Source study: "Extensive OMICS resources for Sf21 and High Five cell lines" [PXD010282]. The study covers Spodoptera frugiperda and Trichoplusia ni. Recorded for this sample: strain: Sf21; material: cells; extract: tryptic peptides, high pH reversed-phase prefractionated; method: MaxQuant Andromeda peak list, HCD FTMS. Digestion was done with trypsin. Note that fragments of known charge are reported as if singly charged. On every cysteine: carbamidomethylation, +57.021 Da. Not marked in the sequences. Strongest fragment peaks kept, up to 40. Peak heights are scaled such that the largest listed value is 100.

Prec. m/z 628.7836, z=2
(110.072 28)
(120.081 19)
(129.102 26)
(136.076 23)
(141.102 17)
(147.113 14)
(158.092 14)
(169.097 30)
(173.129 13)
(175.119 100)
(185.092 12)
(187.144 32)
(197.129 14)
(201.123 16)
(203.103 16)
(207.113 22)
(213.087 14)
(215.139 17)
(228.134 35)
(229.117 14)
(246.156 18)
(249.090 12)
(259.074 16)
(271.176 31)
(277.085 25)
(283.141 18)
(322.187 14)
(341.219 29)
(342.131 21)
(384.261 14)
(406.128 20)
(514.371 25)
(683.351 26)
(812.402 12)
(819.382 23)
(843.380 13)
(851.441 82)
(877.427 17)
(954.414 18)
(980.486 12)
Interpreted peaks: immonium F 120.081 | immonium Y 136.076 | y_1-NH3 158.092 | y_1 175.119 | b_2-CH4SO 213.087 | a_2 249.090 | b_2-H2O 259.074 | b_2 277.085 | y_2 322.187 | b_3-CH4SO 342.131 | b_3 406.128 | y_5 683.351 | y_7 851.441 | y_8 980.486
Top hit: M[Oxidation]EEPAPYTFR, 99%
Chemical formula: C56H81N13O18S | Matched intensity: 43% | Order not fixed by the main ion series: M1-E2, P4-A5, P6-T8